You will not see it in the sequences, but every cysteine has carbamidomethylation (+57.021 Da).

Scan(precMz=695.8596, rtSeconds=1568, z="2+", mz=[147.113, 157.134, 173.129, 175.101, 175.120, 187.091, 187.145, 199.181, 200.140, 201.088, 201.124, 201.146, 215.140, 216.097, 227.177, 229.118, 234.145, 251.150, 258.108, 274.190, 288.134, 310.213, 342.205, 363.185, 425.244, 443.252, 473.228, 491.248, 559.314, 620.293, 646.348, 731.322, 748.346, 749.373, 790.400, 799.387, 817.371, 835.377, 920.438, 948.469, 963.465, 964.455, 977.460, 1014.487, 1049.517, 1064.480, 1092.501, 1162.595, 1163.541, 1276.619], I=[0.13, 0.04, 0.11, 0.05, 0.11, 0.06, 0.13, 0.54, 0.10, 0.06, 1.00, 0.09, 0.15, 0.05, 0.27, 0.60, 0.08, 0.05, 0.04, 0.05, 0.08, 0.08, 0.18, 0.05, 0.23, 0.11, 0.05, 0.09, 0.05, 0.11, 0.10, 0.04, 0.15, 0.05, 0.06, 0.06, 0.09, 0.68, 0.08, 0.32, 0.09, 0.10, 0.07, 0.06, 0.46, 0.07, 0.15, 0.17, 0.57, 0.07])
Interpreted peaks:
* 147.113 = y_1
* 234.145 = y_2
* 363.185 = y_3
* 491.248 = y_4
* 620.293 = y_5
* 748.346 = y_6
* 835.377 = y_7
* 948.469 = y_8
* 1049.517 = y_9
* 1162.595 = y_10
* 229.118 = b_2
* 342.205 = b_3
* 443.252 = b_4
* 473.228 = y_4-H2O
* 731.322 = y_6-NH3
* 817.371 = y_7-H2O
* 425.244 = b_4-H2O
* 201.124 = a_2
* 187.145 = internal LT-CO
* 199.181 = internal IL-CO
* 215.140 = internal LT
* 216.097 = internal SQ
* 227.177 = internal IL
* 258.108 = internal QE
Potential peptides:
- DILTLSQEQESK 99%
Molecular formula: C58H99N15O24
Theoretical neutral mass: 1389.6987 Da
Mass error: +4.2 ppm
Backbone bonds with an ion: 10 of 11
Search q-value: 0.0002
Order not shown by the fragments: D1-I2

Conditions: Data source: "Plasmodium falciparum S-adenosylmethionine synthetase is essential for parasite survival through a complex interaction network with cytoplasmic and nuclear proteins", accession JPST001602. Conditions of this sample: organism: Plasmodium falciparum; strain: NF54; extract: streptavidin pull-down of biotinylated proteins; method: nanoLC-MS/MS Orbitrap Exploris 480 DDA positive mode. Proteins were proteolysed with trypsin. Fragment ions were generated by HCD.